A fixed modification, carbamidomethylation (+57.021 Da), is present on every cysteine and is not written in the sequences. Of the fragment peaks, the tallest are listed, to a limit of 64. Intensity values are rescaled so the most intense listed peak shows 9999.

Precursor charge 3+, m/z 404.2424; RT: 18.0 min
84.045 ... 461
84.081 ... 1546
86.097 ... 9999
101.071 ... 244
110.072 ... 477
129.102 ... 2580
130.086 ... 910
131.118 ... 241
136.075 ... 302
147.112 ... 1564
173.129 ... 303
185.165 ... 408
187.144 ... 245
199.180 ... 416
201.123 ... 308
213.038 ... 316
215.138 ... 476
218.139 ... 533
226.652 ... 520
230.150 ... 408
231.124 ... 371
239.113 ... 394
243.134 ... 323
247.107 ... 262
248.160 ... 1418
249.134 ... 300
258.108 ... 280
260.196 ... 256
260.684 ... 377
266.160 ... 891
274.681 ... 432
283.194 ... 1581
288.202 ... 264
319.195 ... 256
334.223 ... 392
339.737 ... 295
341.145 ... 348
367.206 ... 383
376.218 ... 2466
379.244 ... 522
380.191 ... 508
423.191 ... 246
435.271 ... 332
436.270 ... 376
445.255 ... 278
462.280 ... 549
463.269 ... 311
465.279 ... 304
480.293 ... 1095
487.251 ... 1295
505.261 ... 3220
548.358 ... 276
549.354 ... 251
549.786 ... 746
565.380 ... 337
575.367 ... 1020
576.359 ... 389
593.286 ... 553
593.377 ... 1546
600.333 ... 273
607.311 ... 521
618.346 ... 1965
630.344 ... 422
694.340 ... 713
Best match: KHTLIIEGATK
Conf.: 99%
Other contenders: none
Cleavages seen: 9 of 10
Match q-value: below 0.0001
Fragment assignments:
84.045 ... 461 (imm. E-H2O)
84.081 ... 1546 (imm. K-NH3)
86.097 ... 9999 (imm. L/I)
101.071 ... 244 (none)
110.072 ... 477 (imm. H)
129.102 ... 2580 (y1-H2O)
130.086 ... 910 (y1-NH3)
131.118 ... 241 (none)
136.075 ... 302 (none)
147.112 ... 1564 (y1)
173.129 ... 303 (none)
185.165 ... 408 (none)
187.144 ... 245 (internal TL-CO)
199.180 ... 416 (none)
201.123 ... 308 (none)
213.038 ... 316 (none)
215.138 ... 476 (internal TL)
218.139 ... 533 (none)
226.652 ... 520 (none)
230.150 ... 408 (y2-H2O)
231.124 ... 371 (none)
239.113 ... 394 (internal HT)
243.134 ... 323 (internal IE)
247.107 ... 262 (none)
248.160 ... 1418 (y2)
249.134 ... 300 (b2-NH3)
258.108 ... 280 (internal EGA)
260.196 ... 256 (none)
260.684 ... 377 (none)
266.160 ... 891 (b2)
274.681 ... 432 (none)
283.194 ... 1581 (none)
288.202 ... 264 (none)
319.195 ... 256 (y3)
334.223 ... 392 (none)
339.737 ... 295 (none)
341.145 ... 348 (none)
367.206 ... 383 (b3)
376.218 ... 2466 (y4)
379.244 ... 522 (none)
380.191 ... 508 (none)
423.191 ... 246 (none)
435.271 ... 332 (none)
436.270 ... 376 (none)
445.255 ... 278 (none)
462.280 ... 549 (b4-H2O)
463.269 ... 311 (b4-NH3)
465.279 ... 304 (internal HTLI)
480.293 ... 1095 (b4)
487.251 ... 1295 (y5-H2O)
505.261 ... 3220 (y5)
548.358 ... 276 (none)
549.354 ... 251 (none)
549.786 ... 746 (none)
565.380 ... 337 (a5)
575.367 ... 1020 (b5-H2O)
576.359 ... 389 (none)
593.286 ... 553 (none)
593.377 ... 1546 (b5)
600.333 ... 273 (y6-H2O)
607.311 ... 521 (none)
618.346 ... 1965 (y6)
630.344 ... 422 (none)
694.340 ... 713 (none)

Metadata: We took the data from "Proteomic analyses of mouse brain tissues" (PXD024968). Taxonomy: Mus musculus. Digestion protease: trypsin. Instrument and fragmentation method: Q Exactive HF, HCD.